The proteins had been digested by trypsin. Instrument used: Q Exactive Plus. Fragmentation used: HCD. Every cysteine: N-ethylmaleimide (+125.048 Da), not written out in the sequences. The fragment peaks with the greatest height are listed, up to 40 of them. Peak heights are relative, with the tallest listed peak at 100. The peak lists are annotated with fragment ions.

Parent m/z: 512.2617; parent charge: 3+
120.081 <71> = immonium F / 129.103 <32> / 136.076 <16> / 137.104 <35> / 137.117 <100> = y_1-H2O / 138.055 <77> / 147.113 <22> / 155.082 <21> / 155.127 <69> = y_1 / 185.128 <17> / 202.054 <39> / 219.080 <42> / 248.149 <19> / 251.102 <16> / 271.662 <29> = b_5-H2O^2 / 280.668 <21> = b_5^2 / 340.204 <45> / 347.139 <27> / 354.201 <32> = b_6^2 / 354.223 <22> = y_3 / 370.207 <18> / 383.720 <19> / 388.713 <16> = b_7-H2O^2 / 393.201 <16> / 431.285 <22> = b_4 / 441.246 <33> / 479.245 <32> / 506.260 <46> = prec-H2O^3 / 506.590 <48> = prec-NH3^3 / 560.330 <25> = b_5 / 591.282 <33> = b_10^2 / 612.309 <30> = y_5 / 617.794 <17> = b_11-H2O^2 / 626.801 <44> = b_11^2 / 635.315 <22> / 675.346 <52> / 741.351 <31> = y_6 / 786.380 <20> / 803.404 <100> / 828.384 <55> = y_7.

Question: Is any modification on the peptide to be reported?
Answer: Yes, it carries a heavy SILAC label on R1, a heavy SILAC label on K4 and a heavy SILAC label on K13.

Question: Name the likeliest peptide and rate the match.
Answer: R[Label:13C(6)15N(4)]AGK[Label:13C(6)15N(2)]EFSEEEAQK[Label:13C(6)15N(2)]
Probability correct: 0.99

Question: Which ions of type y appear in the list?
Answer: y1, y3, y5, y6 and y7.

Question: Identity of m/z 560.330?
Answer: Identity of m/z 560.330: b_5 - the first 5 residues (RAGKE), charge 1+.